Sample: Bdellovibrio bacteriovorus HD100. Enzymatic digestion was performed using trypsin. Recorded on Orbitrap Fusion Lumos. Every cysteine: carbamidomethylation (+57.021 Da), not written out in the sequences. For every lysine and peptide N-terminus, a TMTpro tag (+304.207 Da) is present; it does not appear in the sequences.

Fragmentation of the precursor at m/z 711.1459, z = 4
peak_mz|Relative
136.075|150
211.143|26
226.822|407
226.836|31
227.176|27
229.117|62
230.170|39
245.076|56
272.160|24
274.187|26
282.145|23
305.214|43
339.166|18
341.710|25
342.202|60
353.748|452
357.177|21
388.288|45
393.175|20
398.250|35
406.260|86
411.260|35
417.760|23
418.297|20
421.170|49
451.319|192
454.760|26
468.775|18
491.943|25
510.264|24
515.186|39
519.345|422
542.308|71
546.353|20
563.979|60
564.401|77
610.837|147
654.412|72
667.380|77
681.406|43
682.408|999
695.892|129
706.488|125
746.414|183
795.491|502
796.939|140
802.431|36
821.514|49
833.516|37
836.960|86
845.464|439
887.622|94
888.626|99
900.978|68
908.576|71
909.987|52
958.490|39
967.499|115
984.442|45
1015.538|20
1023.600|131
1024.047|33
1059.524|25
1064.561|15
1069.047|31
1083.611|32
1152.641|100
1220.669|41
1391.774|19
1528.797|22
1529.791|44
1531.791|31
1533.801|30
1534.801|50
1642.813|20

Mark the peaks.
451.32 = y1 +K; 706.49 = y3 +VR; 353.75 = y3++; 821.51 = y4 +D; 411.26 = y4++; 468.78 = y5++ +D; 1083.61 = y6 +F; 542.31 = y6++; 1220.67 = y7 +H; 610.84 = y7++; 667.38 = y8++ +L; 695.89 = y9++ +G; 746.41 = y10++ +T; 796.94 = y11++ +T; 845.46 = y12++ +P; 563.98 = y12+++; 909.99 = y13++ +E; 967.50 = y14++ +D; 1024.05 = y15++ +L; 406.26 = b1 +T; 519.35 = b2 +L; 682.41 = b3 +Y; 795.49 = b4 +I; 908.58 = b5 +L; 1023.60 = b6 +D; 1152.64 = b7 +E; 900.98 = y13-H2O++; 958.49 = y14-H2O++; 654.41 = a3; 227.18 = IL internal; 229.12 = LD internal; 245.08 = DE internal; 272.16 = TGL internal; 342.20 = ILD internal; 357.18 = PTTG internal; 515.19 = HFDD internal; 136.08 = immonium Y; 305.21 = tag ion

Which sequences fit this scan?
  TLYILDEPTTGLHFDDVRK	0.99

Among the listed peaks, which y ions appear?
y1, y3, y4, y5, y6, y7, y8, y9, y10, y11, y12, y13, y14 and y15.

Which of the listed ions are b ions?
b1, b2, b3, b4, b5, b6 and b7.

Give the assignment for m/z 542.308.
The annotation at m/z 542.308 is y6++, which stands for the last 6 residues (FDDVRK), charge 2+.